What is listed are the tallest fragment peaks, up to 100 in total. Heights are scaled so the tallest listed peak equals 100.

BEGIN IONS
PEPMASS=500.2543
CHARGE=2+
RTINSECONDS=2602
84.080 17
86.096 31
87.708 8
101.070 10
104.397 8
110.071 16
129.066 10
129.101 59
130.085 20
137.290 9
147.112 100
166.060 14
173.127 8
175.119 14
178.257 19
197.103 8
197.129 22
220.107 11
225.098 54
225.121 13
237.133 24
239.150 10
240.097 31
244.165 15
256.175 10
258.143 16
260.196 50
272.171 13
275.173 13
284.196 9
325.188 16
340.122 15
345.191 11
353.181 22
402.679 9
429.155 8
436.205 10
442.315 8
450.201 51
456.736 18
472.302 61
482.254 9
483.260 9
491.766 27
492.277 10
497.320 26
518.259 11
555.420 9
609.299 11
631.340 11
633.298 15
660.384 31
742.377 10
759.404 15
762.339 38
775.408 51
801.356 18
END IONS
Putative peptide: SHDYPRPK (99%)
Elemental formula: C44H66N14O13
Calculated mass: 998.4934 Da
Intensity explained: 37%
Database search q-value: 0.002
Measured neutral mass: 998.494 Da
Specificity: one end was not made by the enzyme
Residues the ladder does not order: P5-R6
Peak assignments: imm. K-NH3 = 84.08, imm. H = 110.07, y1-H2O+ = 129.10, y1-NH3+ = 130.09, y1+ = 147.11, a2+ = 197.10, b2+ = 225.10, y2+ = 244.17, b3+ = 340.12, y7++ = 456.74, y4+ = 497.32, y5+ = 660.38, y6+ = 775.41

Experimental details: Conditions of this sample: organism: Saccharomyces cerevisiae. The proteins underwent trypsin digestion. The peptide ions were fragmented by HCD.